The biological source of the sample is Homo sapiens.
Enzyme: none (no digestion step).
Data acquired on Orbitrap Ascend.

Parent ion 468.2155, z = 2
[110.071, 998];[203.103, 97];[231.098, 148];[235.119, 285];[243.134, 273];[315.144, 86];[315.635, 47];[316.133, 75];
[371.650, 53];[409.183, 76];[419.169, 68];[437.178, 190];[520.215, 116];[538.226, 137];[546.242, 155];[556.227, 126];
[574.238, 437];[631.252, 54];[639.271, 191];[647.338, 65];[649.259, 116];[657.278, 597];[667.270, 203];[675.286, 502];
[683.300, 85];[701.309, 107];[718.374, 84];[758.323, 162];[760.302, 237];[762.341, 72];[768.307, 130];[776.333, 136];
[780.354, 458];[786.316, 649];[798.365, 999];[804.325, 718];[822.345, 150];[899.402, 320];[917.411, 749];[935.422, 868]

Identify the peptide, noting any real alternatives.
* HPSDHTEL	99%

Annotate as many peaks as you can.
798.37 y7
110.07 Imm-H
935.42 prec
804.33 b7
786.32 b7-H2O
657.28 b6-H2O
675.29 b6
780.35 y7-H2O
574.24 b5
235.12 b2
243.13 y2-H2O
667.27 internal PSDHTE
437.18 b4
546.24 a5
231.10 internal TE
538.23 internal PSDHT
776.33 a7
556.23 b5-H2O
701.31 y6
203.10 internal TE-CO
683.30 y6-H2O
409.18 a4
419.17 b4-H2O

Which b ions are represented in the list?
b2, b4, b5, b6 and b7.

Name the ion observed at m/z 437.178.
m/z 437.178 = b4; the first 4 residues (HPSD), charge 1+.

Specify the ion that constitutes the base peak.
mz=798.365; ion=y7; description=the last 7 residues (PSDHTEL), charge 1+